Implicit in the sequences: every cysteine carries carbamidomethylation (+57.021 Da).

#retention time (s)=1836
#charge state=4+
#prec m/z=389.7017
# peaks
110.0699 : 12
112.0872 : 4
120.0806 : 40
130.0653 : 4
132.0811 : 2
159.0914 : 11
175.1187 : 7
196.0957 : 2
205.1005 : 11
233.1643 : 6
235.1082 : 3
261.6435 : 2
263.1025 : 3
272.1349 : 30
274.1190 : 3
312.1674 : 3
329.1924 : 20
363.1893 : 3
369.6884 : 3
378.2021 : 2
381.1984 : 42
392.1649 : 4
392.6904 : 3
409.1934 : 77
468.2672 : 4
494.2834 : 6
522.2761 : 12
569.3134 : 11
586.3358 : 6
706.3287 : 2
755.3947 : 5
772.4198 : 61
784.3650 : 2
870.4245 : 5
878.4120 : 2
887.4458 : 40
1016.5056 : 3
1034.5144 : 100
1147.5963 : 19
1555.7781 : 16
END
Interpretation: RDHLFDWTRPGR
Confidence: secure
Mods: none
Elemental formula: C69H102N24O18
Calculated monoisotopic mass: 1554.7804 Da
Mass error: -1.7 ppm
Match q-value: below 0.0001
Source protein: Linoleate diol synthase (SMACR_09193, A0A8S9A3N1)
Residues: 695-706
Protein's organism: Sordaria macrospora
Observed mass: 1554.778 Da
Order not shown by the fragments: R1-D2, T8-R9, P10-G11
Ion assignments: y1 (175.1187), y3 (329.1924), y5 (586.3358), y6 (772.4198), y7 (887.4458), y8 (1034.5144), y9 (1147.5963), b2 (272.1349), b3 (409.1934), b3++ (205.1005), b4 (522.2761), b4++ (261.6435), b6 (784.3650), b6++ (392.6904), y3-NH3 (312.1674), y4-NH3 (468.2672), y5-NH3 (569.3134), y6-NH3 (755.3947), y6-NH3++ (378.2021), y7-NH3 (870.4245), y8-H2O (1016.5056), b3-NH3 (392.1649), b3-H2O++ (196.0957), a3 (381.1984), a4 (494.2834), precursor (1555.7781), int FD-CO (235.1082), int FD (263.1025), H immonium (110.0699), R-NH3 immonium (112.0872), F immonium (120.0806), W immonium (159.0914)

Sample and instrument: The biological material was derived from Sordaria macrospora. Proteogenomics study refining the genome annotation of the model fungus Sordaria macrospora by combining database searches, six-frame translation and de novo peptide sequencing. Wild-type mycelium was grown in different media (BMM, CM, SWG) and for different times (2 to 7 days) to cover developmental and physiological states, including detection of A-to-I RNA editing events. The sample: strain: R19027 (wild type); genotype: wild type; genome: PRJNA391581; material: mycelium; time: 7 days; medium: BMM liquid medium; method: trypsin digestion, pH 8. Protease used: trypsin.